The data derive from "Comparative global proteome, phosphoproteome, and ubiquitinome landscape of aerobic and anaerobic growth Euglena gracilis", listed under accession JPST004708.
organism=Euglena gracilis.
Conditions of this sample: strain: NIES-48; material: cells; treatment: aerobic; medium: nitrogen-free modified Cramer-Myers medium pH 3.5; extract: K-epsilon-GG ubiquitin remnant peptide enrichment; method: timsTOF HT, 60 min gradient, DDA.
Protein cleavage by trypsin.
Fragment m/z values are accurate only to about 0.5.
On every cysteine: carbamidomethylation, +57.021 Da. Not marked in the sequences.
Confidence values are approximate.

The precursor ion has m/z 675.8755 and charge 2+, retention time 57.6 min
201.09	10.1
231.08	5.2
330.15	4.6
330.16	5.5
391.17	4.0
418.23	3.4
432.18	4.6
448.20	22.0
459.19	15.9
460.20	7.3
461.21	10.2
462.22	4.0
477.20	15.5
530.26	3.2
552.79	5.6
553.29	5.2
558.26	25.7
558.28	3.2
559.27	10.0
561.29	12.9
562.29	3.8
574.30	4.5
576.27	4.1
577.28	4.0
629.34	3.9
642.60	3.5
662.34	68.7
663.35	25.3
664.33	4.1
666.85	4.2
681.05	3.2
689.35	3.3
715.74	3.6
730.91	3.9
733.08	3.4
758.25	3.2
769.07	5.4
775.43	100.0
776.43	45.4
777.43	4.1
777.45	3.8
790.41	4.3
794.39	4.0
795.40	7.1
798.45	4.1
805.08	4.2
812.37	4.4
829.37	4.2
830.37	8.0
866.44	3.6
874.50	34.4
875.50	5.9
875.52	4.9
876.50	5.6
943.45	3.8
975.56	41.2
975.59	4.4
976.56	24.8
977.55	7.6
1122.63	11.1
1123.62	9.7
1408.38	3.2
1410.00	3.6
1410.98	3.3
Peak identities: {"448.20": "y3", "561.29": "y4", "662.34": "y5", "775.43": "y6", "874.50": "y7", "975.56": "y8", "1122.63": "y9", "477.20": "b4", "576.27": "b5", "689.35": "b6", "790.41": "b7", "459.19": "b4-H2O", "558.26": "b5-H2O", "201.09": "a2", "666.85": "prec-H2O(2+)", "562.29": "y4 isotope", "663.35": "y5 isotope", "776.43": "y6 isotope", "1123.62": "y9 isotope"}
Best match: DIFTVITLCLR
Confidence: very strong, 99%
Calculated monoisotopic mass: 1349.7377 Da | Precursor error: -0.9 ppm | Intensity explained: 66% | Bond coverage: 7 of 10 | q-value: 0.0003 | Protein match: Magnesium-chelatase subunit ChlI (chlI, P31205) | Location: 311-321 | Precursor neutral mass: 1349.736 Da | Order taken from the database: D1-I2, C9-R11